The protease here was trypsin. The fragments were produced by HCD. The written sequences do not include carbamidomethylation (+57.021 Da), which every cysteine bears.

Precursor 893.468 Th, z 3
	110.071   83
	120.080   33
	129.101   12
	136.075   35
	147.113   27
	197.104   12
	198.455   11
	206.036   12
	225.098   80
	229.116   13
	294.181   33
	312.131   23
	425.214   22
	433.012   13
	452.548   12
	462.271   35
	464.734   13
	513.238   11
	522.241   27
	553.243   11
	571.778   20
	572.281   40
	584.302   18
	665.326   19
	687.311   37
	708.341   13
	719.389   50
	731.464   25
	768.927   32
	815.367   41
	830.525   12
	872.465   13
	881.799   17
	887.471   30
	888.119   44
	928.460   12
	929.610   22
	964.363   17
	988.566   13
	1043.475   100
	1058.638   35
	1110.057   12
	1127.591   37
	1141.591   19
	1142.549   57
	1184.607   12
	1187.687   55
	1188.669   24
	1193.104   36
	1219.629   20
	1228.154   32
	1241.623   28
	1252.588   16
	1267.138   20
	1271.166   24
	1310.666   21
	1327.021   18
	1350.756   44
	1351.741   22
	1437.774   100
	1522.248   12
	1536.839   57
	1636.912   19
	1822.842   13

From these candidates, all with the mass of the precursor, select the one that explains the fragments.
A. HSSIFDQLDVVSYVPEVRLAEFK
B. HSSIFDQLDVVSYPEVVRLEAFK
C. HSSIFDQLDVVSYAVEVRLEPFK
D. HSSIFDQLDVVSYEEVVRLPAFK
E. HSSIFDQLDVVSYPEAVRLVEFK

Best fit: D

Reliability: near certain, 99%
Fragment ions: {"147.11": "y1", "294.18": "y2", "462.27": "y4", "731.46": "y6", "830.53": "y7", "1058.64": "y9", "1187.69": "y10", "1350.76": "y11", "1437.77": "y12", "719.39": "y12²⁺", "1536.84": "y13", "768.93": "y13²⁺", "1127.59": "y19²⁺", "1271.17": "y22²⁺", "225.10": "b2", "312.13": "b3", "425.21": "b4", "572.28": "b5", "687.31": "b6", "815.37": "b7", "928.46": "b8", "464.73": "b8²⁺", "1043.48": "b9", "522.24": "b9²⁺", "1142.55": "b10", "571.78": "b10²⁺", "1241.62": "b11", "1193.10": "b21²⁺", "129.10": "y1-H2O", "513.24": "b9-H2O²⁺", "1184.61": "b21-NH3²⁺", "197.10": "a2", "887.47": "prec-H2O³⁺", "229.12": "LD internal", "110.07": "immonium H", "120.08": "immonium F", "136.08": "immonium Y"}